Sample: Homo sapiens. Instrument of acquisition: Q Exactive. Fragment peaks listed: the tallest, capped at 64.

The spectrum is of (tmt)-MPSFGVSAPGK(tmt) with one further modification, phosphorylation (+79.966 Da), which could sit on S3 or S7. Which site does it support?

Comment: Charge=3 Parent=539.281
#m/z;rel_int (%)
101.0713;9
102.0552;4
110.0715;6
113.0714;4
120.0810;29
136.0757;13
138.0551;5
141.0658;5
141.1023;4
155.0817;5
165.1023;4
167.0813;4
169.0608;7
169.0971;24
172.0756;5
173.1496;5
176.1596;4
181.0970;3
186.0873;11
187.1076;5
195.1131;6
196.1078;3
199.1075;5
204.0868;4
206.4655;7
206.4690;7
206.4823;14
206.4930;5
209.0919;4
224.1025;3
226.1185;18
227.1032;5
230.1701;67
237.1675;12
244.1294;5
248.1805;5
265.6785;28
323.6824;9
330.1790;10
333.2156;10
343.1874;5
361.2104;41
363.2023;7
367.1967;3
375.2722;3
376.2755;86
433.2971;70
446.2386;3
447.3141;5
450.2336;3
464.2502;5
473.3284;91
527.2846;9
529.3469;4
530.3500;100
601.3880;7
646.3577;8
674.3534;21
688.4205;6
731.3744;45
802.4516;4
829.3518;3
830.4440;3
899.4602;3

S3 accounts for y5 at 688.4205 and b5 at 829.3518, which S7 cannot do. (tmt)-MPS(ph)FGVSAPGK(tmt), with S3 as the site.

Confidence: 0.99
Identified fragments:
y3: 530.3500
y1: 376.2755
y2: 433.2971
intact tag: 230.1701
b5-H3PO4: 731.3744
b1: 361.2104
immonium F: 120.0810
y3 2+: 265.6785
int(AP): 169.0971
b4-H3PO4: 674.3534
int(APG): 226.1185
a1: 333.2156
b3-H3PO4: 527.2846
y4: 601.3880
y5: 688.4205
int(PG): 155.0817
int(VS): 187.1076
int(GVS): 244.1294
int(AP-CO): 141.1023
b5: 829.3518
b6-H3PO4: 830.4440